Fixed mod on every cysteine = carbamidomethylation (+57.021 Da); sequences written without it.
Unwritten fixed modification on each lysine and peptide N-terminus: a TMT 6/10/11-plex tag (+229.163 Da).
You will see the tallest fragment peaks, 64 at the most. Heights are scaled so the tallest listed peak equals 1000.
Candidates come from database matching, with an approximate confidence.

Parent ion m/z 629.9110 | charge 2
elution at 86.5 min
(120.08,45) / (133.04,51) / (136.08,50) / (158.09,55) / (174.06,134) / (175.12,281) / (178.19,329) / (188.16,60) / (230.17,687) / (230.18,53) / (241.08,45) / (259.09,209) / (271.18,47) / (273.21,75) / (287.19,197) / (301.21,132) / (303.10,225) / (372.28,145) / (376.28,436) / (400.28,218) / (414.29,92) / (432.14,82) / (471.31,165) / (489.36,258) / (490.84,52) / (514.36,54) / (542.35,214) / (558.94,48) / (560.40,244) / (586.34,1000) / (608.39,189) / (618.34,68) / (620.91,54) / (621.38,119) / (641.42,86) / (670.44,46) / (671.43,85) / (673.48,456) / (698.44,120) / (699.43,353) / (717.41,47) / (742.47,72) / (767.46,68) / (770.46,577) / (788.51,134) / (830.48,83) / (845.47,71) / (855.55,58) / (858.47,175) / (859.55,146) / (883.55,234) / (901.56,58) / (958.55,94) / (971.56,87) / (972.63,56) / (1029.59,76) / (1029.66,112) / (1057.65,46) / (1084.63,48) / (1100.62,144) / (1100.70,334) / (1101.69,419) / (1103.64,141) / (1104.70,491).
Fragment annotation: 376.28 = y1 +K, 489.36 = y2 +I, 560.40 = y3 +A, 673.48 = y4 +L, 788.51 = y5 +D, 859.55 = y6 +A, 972.63 = y7 +L, 287.19 = b1 +G, 400.28 = b2 +L, 471.31 = b3 +A, 586.34 = b4 +D, 699.43 = b5 +L, 770.46 = b6 +A, 883.55 = b7 +I, 372.28 = a2, 671.43 = a5, 742.47 = a6, 855.55 = a7, 620.91 = prec-H2O²⁺, 230.17 = tag ion
Top hit: GLADLAIK
Match probability: 99%
Also possible: none
Chemical formula: C52[13C]8H105N11[15N]2O15; Theoretical neutral mass: 1257.8062 Da; Bonds covered: 7 of 7; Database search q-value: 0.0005; From protein: Polyunsaturated fatty acid lipoxygenase ALOX15 (ALOX15, P16050); Position in protein: 181-188; Protein's organism: Homo sapiens; Order not shown by the fragments: none

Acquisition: The sample was prepared from Homo sapiens. The study examines how exposure to conventional glucose-based peritoneal dialysis fluid changes the proteome of peritoneal vascular endothelium. Omental arterioles were micro-dissected from biopsies of children on peritoneal dialysis and of age-matched controls with normal renal function, then compared by TMT multiplexed proteomics; a parallel in vitro endothelial cell model tested dialysis fluid with and without alanyl-glutamine. Cleavage enzyme: trypsin. Recorded with HCD fragmentation (instrument: Q Exactive).